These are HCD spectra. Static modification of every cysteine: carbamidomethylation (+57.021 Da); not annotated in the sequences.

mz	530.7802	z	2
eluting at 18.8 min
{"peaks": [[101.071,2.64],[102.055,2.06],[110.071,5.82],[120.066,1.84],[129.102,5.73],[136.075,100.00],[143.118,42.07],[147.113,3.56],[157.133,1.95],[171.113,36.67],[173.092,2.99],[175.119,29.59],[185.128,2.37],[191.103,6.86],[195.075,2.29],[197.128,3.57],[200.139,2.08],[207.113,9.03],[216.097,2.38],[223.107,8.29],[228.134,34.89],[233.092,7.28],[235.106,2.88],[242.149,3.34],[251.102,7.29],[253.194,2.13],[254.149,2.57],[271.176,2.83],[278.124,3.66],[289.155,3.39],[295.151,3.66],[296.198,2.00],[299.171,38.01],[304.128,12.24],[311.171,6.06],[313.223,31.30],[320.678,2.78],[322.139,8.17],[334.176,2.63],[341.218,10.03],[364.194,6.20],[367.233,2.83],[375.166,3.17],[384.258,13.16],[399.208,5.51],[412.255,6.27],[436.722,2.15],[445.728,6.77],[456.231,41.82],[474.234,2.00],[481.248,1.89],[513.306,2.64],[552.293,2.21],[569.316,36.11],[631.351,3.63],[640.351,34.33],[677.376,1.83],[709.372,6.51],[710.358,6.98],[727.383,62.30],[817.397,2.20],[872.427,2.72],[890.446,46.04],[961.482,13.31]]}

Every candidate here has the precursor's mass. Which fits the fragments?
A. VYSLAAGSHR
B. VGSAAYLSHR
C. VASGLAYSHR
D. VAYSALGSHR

Candidate D. Matched b and y ions per candidate: 5 for A, 4 for B, 7 for C and 14 for D.

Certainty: 99%
What each peak is: 136.08 -> immonium Y; 727.38 -> y(7); 890.45 -> y(8); 143.12 -> a(2); 456.23 -> y(4); 171.11 -> b(2); 569.32 -> y(5); 640.35 -> y(6); 175.12 -> y(1); 961.48 -> y(9); 304.13 -> internal-AYS-H2O; 207.11 -> internal-AY-CO; 223.11 -> internal-YS-CO; 322.14 -> internal-AYS; 251.10 -> internal-YS; 233.09 -> internal-YS-H2O; 710.36 -> y(7)-NH3; 445.73 -> y(8)^2+; 709.37 -> y(7)-H2O; 364.19 -> y(7)^2+; 110.07 -> immonium H; 399.21 -> y(3); 295.15 -> y(2)-NH3; 242.15 -> internal-ALG; 235.11 -> internal-AY; 320.68 -> y(6)^2+; 334.18 -> b(3); 185.13 -> internal-AL; 552.29 -> y(5)-NH3; 436.72 -> y(8)-H2O^2+; 474.23 -> b(5)-H2O; 157.13 -> internal-AL-CO; 481.25 -> y(9)^2+